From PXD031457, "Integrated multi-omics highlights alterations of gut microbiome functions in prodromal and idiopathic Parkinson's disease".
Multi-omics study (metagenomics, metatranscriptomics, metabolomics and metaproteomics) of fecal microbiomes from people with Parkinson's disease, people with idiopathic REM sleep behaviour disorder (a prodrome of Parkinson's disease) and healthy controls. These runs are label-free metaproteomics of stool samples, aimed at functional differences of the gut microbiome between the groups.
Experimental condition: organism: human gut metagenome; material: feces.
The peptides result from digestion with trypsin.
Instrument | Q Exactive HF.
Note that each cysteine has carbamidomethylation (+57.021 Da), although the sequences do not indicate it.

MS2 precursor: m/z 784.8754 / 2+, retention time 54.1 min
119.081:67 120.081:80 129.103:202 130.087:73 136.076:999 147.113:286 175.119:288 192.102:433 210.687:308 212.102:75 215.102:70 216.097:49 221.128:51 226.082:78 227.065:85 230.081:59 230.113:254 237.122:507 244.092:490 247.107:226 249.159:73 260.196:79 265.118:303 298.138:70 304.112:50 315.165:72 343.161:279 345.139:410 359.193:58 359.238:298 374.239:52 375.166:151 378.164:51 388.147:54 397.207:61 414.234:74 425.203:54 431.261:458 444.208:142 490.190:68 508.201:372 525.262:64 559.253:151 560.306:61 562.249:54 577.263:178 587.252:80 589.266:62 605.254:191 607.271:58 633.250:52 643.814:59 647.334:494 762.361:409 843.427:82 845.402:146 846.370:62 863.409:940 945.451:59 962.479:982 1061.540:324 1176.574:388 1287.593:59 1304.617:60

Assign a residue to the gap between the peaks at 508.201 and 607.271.
Gap: 99.070 | Match: valine (V) | Residue mass: 99.068

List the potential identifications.
YTQDVVTDSEGNLK
Posterior probability: 0.99

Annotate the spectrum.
{"129.10": "y1-H2O", "130.09": "y1-NH3", "136.08": "immonium Y", "147.11": "y1", "212.10": "internal-TQ-H2O", "215.10": "internal-DV", "216.10": "internal-QD-CO", "230.11": "internal-TQ", "237.12": "a2", "244.09": "internal-QD", "247.11": "b2-H2O", "260.20": "y2", "265.12": "b2", "304.11": "internal-TDS", "343.16": "internal-QDV", "345.14": "internal-TQD", "374.24": "y3", "375.17": "b3-H2O", "388.15": "internal-SEGN", "414.23": "y4-NH3", "431.26": "y4", "444.21": "internal-TQDV", "490.19": "b4-H2O", "508.20": "b4", "560.31": "y5", "589.27": "b5-H2O", "607.27": "b5", "643.81": "y12-H2O²⁺", "647.33": "y6", "762.36": "y7", "845.40": "y8-H2O", "863.41": "y8", "945.45": "y9-NH3", "962.48": "y9", "1061.54": "y10", "1176.57": "y11", "1287.59": "y12-NH3"}

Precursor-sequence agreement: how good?
We calculate m/z 784.8756, so the error is -0.2 ppm.

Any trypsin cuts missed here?
No site was missed.

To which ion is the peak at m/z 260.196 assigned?
Identity of m/z 260.196: y2 - the last 2 residues (LK), charge 1+.